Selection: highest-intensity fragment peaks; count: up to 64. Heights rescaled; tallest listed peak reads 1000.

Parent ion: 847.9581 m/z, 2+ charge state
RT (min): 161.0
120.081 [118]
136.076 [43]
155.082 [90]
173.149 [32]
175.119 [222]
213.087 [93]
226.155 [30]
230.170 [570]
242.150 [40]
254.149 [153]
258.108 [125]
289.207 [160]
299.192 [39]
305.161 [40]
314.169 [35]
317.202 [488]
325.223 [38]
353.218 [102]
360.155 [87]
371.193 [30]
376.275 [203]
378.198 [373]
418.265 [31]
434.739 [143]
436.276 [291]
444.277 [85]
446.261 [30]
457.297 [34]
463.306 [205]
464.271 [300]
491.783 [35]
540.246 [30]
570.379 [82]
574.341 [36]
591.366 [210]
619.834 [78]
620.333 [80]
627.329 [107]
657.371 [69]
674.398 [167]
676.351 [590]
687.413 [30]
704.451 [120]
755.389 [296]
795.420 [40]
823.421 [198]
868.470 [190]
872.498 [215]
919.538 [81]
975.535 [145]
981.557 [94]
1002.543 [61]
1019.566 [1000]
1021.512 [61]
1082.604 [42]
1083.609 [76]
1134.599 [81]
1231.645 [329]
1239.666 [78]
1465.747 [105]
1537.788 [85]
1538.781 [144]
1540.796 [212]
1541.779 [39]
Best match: [TMT6plex]-SFPDFPTPGVVFR
ID confidence: high
Close rivals: n/a
Modifications: a TMT 6/10/11-plex tag on the N-terminus
Elemental formula: C79[13C]4H120N17[15N]O20
Bond coverage: 7 of 12
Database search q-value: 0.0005
Protein match: Adenine phosphoribosyltransferase (APRT, P07741)
Protein's organism: Homo sapiens
Precursor neutral mass: 1693.902 Da
Peak labels:
y1 +R 175.119
y6 674.398
y8 +PT 872.498
y9 +F 1019.566
y10 +D 1134.599
y11 +P 1231.645
b1 +[TMT6plex]-S 317.202
b2 +F 464.271
b4 +PD 676.351
b5 +F 823.421
b7 +PT 1021.512
y2-17 305.161
y6-17 657.371
y9-17 1002.543
b2-18 446.261
a1 289.207
a2 436.276
a5 795.420
PG internal 155.082
PD internal 213.087
PGV internal 254.149
PGVV internal 353.218
FPD internal 360.155
immonium F 120.081
whole tag 230.170

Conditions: The origin of the sample is Homo sapiens. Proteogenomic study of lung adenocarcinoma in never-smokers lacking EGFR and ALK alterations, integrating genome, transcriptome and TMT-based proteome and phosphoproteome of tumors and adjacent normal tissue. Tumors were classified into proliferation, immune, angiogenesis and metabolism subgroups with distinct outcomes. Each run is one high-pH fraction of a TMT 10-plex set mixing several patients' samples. Recorded for this sample: material: lung tissue; clinical group: never-smoker lung adenocarcinoma without EGFR or ALK alteration; extract: tryptic peptides, high-pH reversed-phase fraction, global proteome; fraction: 12. Proteins were proteolysed with trypsin. Instrument and fragmentation method: Q Exactive, HCD.